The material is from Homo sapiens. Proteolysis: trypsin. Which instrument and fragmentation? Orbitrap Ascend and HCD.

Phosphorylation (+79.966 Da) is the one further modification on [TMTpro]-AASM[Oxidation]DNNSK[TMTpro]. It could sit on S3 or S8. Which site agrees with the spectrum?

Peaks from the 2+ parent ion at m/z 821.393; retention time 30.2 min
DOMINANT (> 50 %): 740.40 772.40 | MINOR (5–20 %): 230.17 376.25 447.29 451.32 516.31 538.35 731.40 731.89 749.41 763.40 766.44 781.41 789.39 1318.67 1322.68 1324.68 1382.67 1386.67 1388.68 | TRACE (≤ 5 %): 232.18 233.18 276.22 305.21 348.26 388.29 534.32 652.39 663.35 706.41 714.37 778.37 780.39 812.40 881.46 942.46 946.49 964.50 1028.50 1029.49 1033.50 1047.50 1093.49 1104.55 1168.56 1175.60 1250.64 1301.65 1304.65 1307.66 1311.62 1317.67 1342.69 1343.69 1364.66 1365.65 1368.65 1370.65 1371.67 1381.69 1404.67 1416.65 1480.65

Result: site S3, [TMTpro]-AAS[Phospho]M[Oxidation]DNNSK[TMTpro]. Agreement with y2 at 538.35, y3 at 652.39 and y4 at 766.44 is found for S3 but not for S8.

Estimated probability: 0.99
Matched peaks: whole tag = 305.21, a1 = 348.26, b1 = 376.25, b2 = 447.29, y1 = 451.32, b3-H3PO4 = 516.31, y2 = 538.35, y3 = 652.39, b4-H3PO4 = 663.35, y4-NH3 = 749.41, y4 = 766.44, precursor-H3PO4++ = 772.40, b5-H3PO4 = 778.37, precursor-CH4SO++ = 789.39, y5 = 881.46, y6-CH4SO = 964.50, y6 = 1028.50, b8-H3PO4 = 1093.49, y8-H3PO4 = 1168.56